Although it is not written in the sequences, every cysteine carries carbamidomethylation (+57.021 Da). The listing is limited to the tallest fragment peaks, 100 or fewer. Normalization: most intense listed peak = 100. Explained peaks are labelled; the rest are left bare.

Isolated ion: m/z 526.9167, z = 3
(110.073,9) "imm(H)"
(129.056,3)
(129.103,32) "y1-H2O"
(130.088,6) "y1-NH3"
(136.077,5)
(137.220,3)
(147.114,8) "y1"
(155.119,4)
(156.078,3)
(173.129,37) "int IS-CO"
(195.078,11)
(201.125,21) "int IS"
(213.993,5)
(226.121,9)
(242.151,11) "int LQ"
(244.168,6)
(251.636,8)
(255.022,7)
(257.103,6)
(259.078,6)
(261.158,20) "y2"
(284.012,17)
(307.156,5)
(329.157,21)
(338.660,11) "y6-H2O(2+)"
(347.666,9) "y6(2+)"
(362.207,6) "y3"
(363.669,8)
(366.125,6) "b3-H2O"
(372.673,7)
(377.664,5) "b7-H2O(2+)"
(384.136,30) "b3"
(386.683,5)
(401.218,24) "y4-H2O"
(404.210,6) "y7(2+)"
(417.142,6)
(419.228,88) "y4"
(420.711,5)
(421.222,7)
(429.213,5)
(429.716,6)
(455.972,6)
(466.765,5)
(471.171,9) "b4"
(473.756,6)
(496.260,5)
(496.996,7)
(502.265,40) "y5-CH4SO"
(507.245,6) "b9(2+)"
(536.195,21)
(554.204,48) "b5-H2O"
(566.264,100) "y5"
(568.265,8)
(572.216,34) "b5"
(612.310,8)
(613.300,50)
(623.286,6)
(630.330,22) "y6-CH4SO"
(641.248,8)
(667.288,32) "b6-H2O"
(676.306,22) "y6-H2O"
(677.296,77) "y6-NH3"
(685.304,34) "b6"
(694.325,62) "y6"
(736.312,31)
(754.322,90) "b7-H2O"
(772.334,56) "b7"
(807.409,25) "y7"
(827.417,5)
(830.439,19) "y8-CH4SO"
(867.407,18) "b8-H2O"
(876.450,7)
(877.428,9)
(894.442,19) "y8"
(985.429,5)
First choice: MDHSTISLQM[Oxidation]GTNK (high, 99%)
Mass error: +6.6 ppm; Organism: Homo sapiens; Order not shown by the fragments: M1-H3

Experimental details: The sample material stems from Homo sapiens. For these spectra the fragmentation method was HCD.